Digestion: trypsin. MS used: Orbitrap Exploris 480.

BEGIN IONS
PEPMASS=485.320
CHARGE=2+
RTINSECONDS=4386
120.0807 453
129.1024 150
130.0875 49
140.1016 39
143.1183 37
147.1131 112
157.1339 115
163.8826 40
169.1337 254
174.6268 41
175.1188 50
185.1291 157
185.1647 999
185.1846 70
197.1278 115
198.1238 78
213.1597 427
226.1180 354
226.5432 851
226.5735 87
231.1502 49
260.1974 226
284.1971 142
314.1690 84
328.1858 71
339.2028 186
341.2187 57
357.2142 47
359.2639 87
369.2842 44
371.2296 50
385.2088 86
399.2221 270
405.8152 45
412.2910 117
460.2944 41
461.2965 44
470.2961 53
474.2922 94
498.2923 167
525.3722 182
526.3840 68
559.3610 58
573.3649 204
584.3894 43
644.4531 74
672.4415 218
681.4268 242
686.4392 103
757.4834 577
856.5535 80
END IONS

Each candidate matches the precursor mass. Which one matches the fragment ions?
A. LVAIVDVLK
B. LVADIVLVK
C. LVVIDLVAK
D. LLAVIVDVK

Pick A, LVAIVDVLK.

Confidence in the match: confident
Fragment matches: {"129.1024": "y1-H2O+", "130.0875": "y1-NH3+", "147.1131": "y1+", "185.1647": "a2+", "213.1597": "b2+", "260.1974": "y2+", "284.1971": "b3+", "314.1690": "VDV internal", "328.1858": "IVD internal", "359.2639": "y3+", "399.2221": "AIVD internal", "474.2922": "y4+", "573.3649": "y5+", "686.4392": "y6+", "757.4834": "y7+", "856.5535": "y8+"}